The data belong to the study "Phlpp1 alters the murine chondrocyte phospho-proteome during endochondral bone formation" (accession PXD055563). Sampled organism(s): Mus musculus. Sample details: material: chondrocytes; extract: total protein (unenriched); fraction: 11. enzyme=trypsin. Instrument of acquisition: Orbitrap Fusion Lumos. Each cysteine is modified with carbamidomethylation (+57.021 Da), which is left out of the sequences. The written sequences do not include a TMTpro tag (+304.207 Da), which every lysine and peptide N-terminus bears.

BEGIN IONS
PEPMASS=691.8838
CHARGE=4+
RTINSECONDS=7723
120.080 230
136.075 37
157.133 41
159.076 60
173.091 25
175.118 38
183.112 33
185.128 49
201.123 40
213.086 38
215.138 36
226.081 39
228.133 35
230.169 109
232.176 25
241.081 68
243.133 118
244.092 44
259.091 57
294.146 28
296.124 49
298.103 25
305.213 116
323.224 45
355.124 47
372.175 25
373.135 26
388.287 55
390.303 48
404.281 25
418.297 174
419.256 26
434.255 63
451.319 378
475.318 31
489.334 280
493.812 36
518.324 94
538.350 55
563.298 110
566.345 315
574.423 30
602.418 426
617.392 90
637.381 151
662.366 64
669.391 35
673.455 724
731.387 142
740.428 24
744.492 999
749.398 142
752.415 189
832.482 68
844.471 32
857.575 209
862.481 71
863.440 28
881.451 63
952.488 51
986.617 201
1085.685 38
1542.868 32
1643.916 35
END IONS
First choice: IAIAALEVLEEENLAEN[+0.9840]ADK - 0.99
Modified residues: deamidation on N17
Calculated mass: 2763.5039 Da
Precursor mass error: +0.8 ppm
Intensity explained: 71%
Source protein: Ornithine aminotransferase, mitochondrial (Oat, P29758)
Taxon: Mus musculus
Residues whose order the peaks leave open: L9-L14
Fragment ions: {"157.133": "int(AI-CO)", "185.128": "int(AI)", "215.138": "int(LE-CO)", "226.081": "int(EN-H2O)", "228.133": "int(NL)", "241.081": "int(EE-H2O)", "243.133": "int(LE)", "244.092": "int(EN)", "259.091": "int(EE)", "305.213": "tag ion", "355.124": "int(EEN-H2O)", "372.175": "int(LEE)", "373.135": "int(EEN)", "390.303": "a1", "418.297": "b1", "451.319": "y1", "489.334": "b2", "566.345": "y2", "574.423": "a3", "602.418": "b3", "637.381": "y3", "673.455": "b4", "744.492": "b5", "752.415": "y4", "857.575": "b6", "863.440": "y5-H2O", "881.451": "y5", "952.488": "y6", "986.617": "b7", "1085.685": "b8"}